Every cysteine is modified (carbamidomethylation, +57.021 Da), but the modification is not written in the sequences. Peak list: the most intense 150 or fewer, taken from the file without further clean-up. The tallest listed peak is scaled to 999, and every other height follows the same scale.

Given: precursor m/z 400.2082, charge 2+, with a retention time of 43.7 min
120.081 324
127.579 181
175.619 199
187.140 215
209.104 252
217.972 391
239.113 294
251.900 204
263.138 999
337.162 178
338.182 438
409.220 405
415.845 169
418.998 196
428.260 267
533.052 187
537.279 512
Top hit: VTHAQPF
Match probability: 90%
PTMs: none
Elemental formula: C37H54N10O10
Error: -0.7 ppm
Share of listed intensity explained: 63%
Cleavages seen: 3 of 6
Source protein: Acetyl-CoA carboxylase (CUT6, A0A9P8NP38)
Species: Aspergillus fumigatus
Specificity: one end was not made by the enzyme
Order not fixed by the main ion series: V1-H3, P6-F7
Assigned peaks: 263.138 [y2], 338.182 [b3], 409.220 [b4], 537.279 [b5], 209.104 [internal HA], 239.113 [internal TH], 337.162 [internal HAQ], 120.081 [F immonium]

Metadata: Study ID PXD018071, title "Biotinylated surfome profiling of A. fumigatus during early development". The sample was taken from Aspergillus fumigatus CEA10. Conditions of this sample: strain: CEA10; extract: SDS buffer extract. enzyme=trypsin. The mass spectrometer was Q Exactive HF.